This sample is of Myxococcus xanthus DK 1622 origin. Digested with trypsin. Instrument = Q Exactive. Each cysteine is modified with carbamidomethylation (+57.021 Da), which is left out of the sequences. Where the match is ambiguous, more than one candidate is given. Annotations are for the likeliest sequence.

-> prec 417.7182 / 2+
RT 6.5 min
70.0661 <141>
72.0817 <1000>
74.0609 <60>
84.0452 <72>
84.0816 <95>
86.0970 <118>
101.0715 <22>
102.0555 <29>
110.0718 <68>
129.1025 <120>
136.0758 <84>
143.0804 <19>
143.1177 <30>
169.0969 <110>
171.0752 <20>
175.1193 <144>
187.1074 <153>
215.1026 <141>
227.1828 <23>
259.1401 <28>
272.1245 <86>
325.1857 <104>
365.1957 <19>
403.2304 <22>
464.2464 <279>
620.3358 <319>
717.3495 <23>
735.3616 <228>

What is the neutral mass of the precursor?
833.422 Da; that is (m/z − 1.00728) times 2.

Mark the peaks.
y1 +R (175.1193), y4 +STT (464.2464), y6 +GV (620.3358), y7 +D (735.3616), b2 +VD (215.1026), b3 +G (272.1245), y2-NH3 (259.1401), y7-H2O (717.3495), a2 (187.1074), V immonium (72.0817), T immonium (74.0609)

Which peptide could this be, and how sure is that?
VDGVSTTR (0.99)

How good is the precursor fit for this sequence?
The theoretical m/z is 417.7194, which gives an error of -2.9 ppm.

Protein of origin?
Pilus biogenesis operon protein (MXAN_0355, Q1DFE4), residues 217 to 224.

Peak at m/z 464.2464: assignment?
You are looking at y4 at m/z 464.2464, which corresponds to the last 4 residues (STTR), charge 1+.

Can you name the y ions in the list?
y1, y4, y6 and y7.